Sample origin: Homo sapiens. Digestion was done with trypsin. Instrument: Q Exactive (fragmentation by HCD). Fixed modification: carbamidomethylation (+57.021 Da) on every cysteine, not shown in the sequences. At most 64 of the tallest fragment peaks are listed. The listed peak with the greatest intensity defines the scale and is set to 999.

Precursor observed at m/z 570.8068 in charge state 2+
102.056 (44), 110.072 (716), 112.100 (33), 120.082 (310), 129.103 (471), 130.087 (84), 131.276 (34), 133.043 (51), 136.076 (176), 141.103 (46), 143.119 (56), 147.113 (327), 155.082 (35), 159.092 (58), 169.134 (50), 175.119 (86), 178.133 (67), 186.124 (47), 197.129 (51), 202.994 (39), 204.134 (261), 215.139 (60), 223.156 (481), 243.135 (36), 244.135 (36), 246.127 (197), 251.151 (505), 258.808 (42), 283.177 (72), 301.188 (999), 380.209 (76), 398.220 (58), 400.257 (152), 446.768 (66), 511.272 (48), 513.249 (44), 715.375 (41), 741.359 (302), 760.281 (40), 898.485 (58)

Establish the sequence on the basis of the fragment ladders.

Converting the precursor at m/z 570.8068 (2+) to neutral mass gives 1139.599 Da.

Reading the y ions from the C-terminus, with water plus a proton (19.018) as the start:
y1 147.113: +128.095 = K
y2 204.134: +57.021 = G
y3 301.188: +97.054 = P
y4 400.257: +99.069 = V
Mass difference, last y ion to MH+: 740.35 = unidentified residues

b ions, from the N-terminus, starting at a proton (1.007):
b2 251.151: +250.144 = a gap, perhaps H + L/I
b3 398.220: +147.069 = F
b4 513.249: +115.029 = D
b6 741.359: +228.110 = a gap, perhaps D + L/I, or E + V, or M + P

From these steps alone: <gap 250.144>FD<gap 228.110>VPGK.

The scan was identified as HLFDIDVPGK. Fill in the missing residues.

- HL: calculated 250.143, observed 250.144
- ID: calculated 228.111, observed 228.110
Peptide mass: 1139.598 Da (calculated).

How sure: firm
Marked peaks:
301.188,y3
110.072,immonium H
251.151,b2
223.156,a2
129.103,y1-18
147.113,y1
120.082,immonium F
741.359,b6
204.134,y2
400.257,y4
130.087,y1-17
380.209,b3-18
283.177,y3-18
398.220,b3
197.129,int. VP
169.134,int. VP-28
186.124,y2-18
513.249,b4
155.082,int. PG